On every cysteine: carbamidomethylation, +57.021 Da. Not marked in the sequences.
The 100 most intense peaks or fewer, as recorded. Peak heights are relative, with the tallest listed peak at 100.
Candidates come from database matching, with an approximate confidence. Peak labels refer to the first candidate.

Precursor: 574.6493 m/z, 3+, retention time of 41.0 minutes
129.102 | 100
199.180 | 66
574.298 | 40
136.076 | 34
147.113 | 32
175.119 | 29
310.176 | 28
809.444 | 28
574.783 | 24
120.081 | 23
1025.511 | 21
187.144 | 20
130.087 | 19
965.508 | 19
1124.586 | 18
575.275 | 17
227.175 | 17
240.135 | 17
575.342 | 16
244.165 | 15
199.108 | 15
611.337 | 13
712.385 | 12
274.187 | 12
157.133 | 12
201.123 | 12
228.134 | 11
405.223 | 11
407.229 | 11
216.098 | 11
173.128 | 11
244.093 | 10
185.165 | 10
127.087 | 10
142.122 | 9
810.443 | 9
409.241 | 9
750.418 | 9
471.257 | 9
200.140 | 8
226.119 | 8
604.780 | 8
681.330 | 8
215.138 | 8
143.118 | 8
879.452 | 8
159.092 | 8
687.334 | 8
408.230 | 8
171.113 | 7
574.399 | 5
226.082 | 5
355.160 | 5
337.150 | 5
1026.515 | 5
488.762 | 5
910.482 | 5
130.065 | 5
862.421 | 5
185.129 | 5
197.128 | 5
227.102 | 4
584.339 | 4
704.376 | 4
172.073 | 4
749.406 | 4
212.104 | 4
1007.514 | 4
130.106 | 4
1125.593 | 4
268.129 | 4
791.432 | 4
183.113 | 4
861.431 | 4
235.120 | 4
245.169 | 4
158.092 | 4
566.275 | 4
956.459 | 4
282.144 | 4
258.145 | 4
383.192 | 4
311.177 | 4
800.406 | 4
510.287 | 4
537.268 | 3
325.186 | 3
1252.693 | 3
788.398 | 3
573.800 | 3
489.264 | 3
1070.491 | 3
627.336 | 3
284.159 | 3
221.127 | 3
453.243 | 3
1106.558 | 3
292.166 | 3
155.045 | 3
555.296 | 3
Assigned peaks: 129.102 y1-H2O, 130.087 y1-NH3, 130.106 y1-H2O iso1, 136.076 imm Y, 147.113 y1, 199.180 a2, 227.175 b2, 292.166 y2-H2O, 310.176 y2, 311.177 y2 iso1, 405.223 y7^2+, 409.241 y3, 453.243 b4-NH3, 471.257 internal NEKV, 510.287 y4, 611.337 y5, 712.385 y6, 791.432 y7-H2O, 809.444 y7, 810.443 y7 iso1, 910.482 y8, 1007.514 y9-H2O, 1025.511 y9, 1026.515 y9 iso1, 1106.558 y10-H2O, 1124.586 y10, 1125.593 y10 iso1, 1252.693 y11
Plausible peptides:
1. ILNEKVDTPTTTVYK, almost certain, 99%
Formula: C77H128N18O26
Error: +0.8 ppm
Cleavages seen: 12 of 14
Species: Dreissena polymorpha

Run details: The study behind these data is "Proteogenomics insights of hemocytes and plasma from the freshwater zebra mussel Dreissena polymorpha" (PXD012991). Sampled organism(s): Dreissena polymorpha. The digest was prepared with trypsin. Instrument: Q Exactive.